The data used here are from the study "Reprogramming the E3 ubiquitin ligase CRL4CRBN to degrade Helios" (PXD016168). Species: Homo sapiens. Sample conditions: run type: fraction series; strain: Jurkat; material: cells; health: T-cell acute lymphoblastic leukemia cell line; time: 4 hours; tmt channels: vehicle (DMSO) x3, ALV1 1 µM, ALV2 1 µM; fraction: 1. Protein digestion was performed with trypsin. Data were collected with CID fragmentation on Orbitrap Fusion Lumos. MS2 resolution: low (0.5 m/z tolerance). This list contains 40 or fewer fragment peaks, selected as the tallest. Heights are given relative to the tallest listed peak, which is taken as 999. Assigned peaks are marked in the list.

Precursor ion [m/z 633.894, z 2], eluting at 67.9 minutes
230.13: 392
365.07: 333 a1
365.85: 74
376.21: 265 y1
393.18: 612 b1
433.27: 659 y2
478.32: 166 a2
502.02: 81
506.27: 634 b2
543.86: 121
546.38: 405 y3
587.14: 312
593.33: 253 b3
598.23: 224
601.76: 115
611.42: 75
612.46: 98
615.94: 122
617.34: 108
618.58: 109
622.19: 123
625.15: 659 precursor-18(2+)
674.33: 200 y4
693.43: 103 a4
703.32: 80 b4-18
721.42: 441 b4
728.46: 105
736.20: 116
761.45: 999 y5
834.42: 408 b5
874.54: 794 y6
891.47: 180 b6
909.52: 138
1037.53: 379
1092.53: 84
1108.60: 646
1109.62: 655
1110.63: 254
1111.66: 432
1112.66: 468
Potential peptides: {"[TMT6plex]-YISQLGK[TMT6plex]": "high"}
Elemental formula: C53[13C]8H101N11[15N]2O15
Intensity explained: 58%
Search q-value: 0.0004
Protein match: Tyrosine-protein kinase JAK3 (JAK3, P52333)
Protein's organism: Homo sapiens
Measured neutral mass: 1265.773 Da
Residues whose order the peaks leave open: none